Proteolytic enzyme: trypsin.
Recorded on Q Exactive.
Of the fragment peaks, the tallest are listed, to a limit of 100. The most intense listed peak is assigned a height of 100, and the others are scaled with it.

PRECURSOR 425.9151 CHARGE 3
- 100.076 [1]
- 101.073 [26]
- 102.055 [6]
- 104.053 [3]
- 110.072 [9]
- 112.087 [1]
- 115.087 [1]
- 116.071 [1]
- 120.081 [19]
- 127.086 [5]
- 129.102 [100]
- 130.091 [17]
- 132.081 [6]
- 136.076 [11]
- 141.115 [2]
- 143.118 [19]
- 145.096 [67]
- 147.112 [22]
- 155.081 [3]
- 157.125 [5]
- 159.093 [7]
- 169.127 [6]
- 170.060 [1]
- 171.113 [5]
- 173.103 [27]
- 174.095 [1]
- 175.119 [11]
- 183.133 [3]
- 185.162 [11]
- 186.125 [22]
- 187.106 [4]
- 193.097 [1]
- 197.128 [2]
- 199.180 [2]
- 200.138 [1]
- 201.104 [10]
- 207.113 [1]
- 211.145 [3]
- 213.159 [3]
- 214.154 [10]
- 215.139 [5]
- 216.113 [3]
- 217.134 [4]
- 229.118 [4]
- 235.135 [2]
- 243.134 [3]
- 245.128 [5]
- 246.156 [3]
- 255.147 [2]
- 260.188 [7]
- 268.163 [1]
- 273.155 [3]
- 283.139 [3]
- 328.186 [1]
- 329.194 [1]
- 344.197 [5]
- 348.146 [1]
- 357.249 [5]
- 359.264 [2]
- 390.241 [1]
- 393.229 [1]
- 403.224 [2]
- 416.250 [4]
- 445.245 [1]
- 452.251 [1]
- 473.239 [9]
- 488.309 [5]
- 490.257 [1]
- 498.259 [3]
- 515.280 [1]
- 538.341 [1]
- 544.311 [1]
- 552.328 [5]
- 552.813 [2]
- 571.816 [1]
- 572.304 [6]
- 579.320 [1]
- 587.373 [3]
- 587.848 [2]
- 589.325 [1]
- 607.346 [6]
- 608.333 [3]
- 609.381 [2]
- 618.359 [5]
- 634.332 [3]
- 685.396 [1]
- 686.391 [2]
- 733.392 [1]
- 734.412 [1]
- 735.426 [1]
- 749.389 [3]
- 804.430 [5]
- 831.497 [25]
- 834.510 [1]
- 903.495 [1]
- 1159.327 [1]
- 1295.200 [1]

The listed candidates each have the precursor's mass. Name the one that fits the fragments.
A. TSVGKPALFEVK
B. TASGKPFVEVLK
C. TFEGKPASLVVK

Candidate B, TASGKPFVEVLK. How many b and y ions does each candidate match? 2 for A, 9 for B and 2 for C.

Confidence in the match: secure
Ion assignments: 102.055 = immonium E | 120.081 = immonium F | 129.102 = y1-H2O+ | 145.096 = a2+ | 147.112 = y1+ | 155.081 = b2-H2O+ | 255.147 = internal SGK-H2O | 273.155 = internal SGK | 328.186 = internal VEV | 344.197 = internal PFV | 359.264 = y3+ | 416.250 = y7++ | 445.245 = b5+ | 473.239 = internal PFVE | 488.309 = y4+ | 552.328 = y10++ | 572.304 = internal PFVEV | 587.373 = y5+ | 587.848 = y11++ | 685.396 = internal PFVEVL | 831.497 = y7+